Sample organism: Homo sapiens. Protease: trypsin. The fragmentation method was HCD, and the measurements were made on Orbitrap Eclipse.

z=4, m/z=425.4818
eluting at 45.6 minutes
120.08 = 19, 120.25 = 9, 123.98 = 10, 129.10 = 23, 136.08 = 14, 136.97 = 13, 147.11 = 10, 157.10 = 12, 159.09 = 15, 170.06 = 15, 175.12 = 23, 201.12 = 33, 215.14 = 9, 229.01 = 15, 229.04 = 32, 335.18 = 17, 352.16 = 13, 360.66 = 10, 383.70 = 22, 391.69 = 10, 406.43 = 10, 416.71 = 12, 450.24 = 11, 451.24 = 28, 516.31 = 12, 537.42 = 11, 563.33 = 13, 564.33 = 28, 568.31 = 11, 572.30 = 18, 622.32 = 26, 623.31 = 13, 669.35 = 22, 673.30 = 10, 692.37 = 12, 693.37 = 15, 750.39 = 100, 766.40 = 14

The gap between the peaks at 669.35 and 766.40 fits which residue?
The gap comes to 97.05. The residue that fits is proline (P), residue mass 97.05.

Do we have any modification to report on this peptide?
No, none to report.

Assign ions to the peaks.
[(175.12, "y1"), (572.30, "y4"), (669.35, "y5"), (335.18, "y5++"), (766.40, "y6"), (383.70, "y6++"), (568.31, "y9++"), (352.16, "b3"), (451.24, "b4"), (692.37, "b6"), (136.08, "imm. Y")]

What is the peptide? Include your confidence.
VHDVIQQLPPPHYR [99%]

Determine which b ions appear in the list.
b3, b4 and b6.

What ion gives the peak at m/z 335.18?
m/z 335.18, ion y5++, the last 5 residues (PPHYR), charge 2+.